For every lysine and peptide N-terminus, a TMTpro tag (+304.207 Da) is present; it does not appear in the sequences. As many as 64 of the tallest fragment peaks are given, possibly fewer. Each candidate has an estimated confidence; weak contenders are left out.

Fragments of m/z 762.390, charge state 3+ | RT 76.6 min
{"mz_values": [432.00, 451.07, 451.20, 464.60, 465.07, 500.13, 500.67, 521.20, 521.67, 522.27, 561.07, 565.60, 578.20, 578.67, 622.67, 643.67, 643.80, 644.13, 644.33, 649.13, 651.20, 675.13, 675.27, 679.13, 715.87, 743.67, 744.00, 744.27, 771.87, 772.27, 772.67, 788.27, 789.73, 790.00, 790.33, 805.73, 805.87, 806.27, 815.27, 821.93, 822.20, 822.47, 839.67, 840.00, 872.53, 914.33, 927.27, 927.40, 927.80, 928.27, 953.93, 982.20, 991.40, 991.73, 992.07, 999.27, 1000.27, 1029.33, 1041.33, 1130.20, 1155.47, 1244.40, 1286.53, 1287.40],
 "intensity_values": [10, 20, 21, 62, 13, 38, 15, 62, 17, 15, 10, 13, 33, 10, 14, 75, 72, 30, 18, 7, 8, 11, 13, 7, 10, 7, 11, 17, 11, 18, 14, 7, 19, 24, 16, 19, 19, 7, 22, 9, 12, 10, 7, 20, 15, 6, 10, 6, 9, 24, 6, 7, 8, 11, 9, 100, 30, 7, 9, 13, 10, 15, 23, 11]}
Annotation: 432.00 y3 +EQR | 561.07 y4 +E | 675.27 y5 +N | 788.27 y6 +L | 999.27 y8 +PN | 500.13 y8++ | 1130.20 y9 +M | 565.60 y9++ | 1244.40 y10 +N | 622.67 y10++ | 679.13 y11++ +L | 815.27 b4 | 928.27 b5 +I | 464.60 b5++ | 1041.33 b6 +L | 521.20 b6++ | 1155.47 b7 +N | 578.20 b7++ | 1286.53 b8 +M | 643.67 b8++ | 805.87 b11++ +PNL | 927.27 b13++ +NE | 991.73 b14++ +E | 1000.27 y8 iso1 | 1287.40 b8 iso1
Proposed sequence: AFYEILNMPNLNEEQR
Confidence in the match: almost certain, 99%
Formula: C95[13C]7H158N24[15N]2O31S
Bonds covered: 10 of 15
Taxon: Staphylococcus aureus
Measured neutral mass: 2284.148 Da
Order taken from the database: A1-E4, P9-N10, Q15-R16

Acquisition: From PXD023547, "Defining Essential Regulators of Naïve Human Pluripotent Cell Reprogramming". Material from Homo sapiens was analysed. Sample conditions: material: pluripotent stem cell chromatin; extract: anti-PCGF3+5 chromatin immunoprecipitation (RIME). Cleavage enzyme: trypsin. These are CID spectra acquired on Orbitrap Fusion Lumos. MS2 resolution: low (0.5 m/z tolerance).